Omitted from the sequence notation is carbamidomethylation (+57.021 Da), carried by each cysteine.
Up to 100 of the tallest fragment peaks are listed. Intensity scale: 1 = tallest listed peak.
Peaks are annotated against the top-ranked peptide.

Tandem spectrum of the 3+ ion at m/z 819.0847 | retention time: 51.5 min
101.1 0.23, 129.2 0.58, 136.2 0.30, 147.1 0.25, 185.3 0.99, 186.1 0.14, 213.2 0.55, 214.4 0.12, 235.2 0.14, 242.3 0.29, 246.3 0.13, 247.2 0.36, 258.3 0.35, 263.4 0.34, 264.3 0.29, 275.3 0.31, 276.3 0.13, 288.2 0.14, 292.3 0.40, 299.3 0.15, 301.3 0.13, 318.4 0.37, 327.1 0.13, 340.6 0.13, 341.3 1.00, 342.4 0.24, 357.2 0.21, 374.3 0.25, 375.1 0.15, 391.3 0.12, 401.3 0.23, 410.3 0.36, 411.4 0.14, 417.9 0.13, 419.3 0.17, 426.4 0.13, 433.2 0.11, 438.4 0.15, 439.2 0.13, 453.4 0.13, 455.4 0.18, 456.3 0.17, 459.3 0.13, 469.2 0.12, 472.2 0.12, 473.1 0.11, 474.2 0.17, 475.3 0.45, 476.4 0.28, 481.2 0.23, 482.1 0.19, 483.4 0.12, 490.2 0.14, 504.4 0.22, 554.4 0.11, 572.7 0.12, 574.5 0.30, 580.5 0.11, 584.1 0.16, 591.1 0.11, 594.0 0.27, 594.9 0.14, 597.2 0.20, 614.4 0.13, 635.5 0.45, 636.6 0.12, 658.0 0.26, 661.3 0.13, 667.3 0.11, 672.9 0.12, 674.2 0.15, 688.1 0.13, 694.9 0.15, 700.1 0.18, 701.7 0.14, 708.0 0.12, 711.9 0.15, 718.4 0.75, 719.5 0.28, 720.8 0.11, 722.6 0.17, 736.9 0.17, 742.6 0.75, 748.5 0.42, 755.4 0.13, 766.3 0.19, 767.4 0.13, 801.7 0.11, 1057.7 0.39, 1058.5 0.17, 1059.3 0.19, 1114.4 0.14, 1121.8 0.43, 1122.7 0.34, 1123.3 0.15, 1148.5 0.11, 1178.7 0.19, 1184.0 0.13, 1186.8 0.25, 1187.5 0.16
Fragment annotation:
147.1	y1 +K
275.3	y2 +Q
374.3	y3 +V
475.3	y4 +T
574.5	y5 +V
661.3	y6 +S
718.4	y7 +G
1186.8	y11
594.0	y11^2+
658.0	y12^2+ +K
722.6	y13^2+ +E
766.3	y14^2+ +S
1057.7	y18^2+
1121.8	y19^2+ +Q
213.2	b2 +VL
341.3	b3 +Q
504.4	b4 +Y
129.2	y1-H2O
185.3	a2
136.2	Imm-Y
719.5	y7 isotope
Top hit: VLQYYQESEKPEELGSVTVQK via the M+1 peak
P(correct): 85%
Could also be: something else [15%]
PTMs: none
Molecular formula: C109H172N26O38
Monoisotopic mass: 2453.2326 Da
Intensity explained: 36%
Protein match: Mitochondrial carrier homolog 2 (Mtch2, Q791V5)
Position in protein: 91-111

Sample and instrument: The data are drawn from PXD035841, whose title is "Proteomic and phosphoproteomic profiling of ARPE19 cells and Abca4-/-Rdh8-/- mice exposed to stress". Species listed for the study: Homo sapiens and Mus musculus. Recorded for this sample: genotype: Abca4-/-Rdh8-/- double knockout; material: retina. Cleavage enzyme: trypsin. Fragment spectra were generated by HCD and measured on Orbitrap Fusion Lumos. Fragment masses are of low resolution, good to about 0.5 m/z.